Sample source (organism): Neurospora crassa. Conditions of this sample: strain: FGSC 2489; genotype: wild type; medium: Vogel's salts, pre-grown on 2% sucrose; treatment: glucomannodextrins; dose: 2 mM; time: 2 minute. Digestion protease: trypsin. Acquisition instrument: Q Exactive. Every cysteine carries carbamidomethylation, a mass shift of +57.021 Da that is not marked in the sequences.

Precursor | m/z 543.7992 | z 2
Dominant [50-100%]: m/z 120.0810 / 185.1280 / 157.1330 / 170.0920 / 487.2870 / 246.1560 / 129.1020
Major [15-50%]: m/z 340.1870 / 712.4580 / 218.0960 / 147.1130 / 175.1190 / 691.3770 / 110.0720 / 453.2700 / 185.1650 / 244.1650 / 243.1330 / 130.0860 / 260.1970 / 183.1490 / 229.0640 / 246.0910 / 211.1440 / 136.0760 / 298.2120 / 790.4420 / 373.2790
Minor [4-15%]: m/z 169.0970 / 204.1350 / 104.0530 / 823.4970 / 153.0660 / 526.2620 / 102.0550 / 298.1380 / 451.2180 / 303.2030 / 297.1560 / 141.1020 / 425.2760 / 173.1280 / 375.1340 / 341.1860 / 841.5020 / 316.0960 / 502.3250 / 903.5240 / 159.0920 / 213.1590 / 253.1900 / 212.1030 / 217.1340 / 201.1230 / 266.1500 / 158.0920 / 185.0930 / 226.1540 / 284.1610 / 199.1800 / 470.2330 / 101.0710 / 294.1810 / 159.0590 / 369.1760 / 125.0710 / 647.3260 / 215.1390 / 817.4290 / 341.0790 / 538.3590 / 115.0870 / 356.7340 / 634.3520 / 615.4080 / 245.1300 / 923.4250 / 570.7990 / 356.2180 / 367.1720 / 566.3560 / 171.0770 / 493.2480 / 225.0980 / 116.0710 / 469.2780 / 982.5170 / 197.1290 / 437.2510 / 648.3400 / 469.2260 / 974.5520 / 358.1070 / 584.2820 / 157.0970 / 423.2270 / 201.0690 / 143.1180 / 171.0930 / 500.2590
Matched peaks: 147.1130 (y1 +K); 260.1970 (y2 +L); 373.2790 (y3 +I); 502.3250 (y4 +E); 615.4080 (y5 +L); 712.4580 (y6 +P); 356.7340 (y6(2+)); 841.5020 (y7 +E); 246.0910 (b2 +NM); 375.1340 (b3 +E); 129.1020 (y1-18); 130.0860 (y1-17); 823.4970 (y7-18); 229.0640 (b2-17); 358.1070 (b3-17); 218.0960 (a2); 102.0550 (immonium E); 104.0530 (immonium M)
Putative peptide: NMEPLEILK (99%)
Mods: none
Chemical formula: C48H83N11O15S
Calculated mass: 1085.5791 Da
Intensity explained: 22%
Protein's organism: Neurospora crassa
Neutral mass: 1085.584 Da
Stretches of unproven order: N1-M2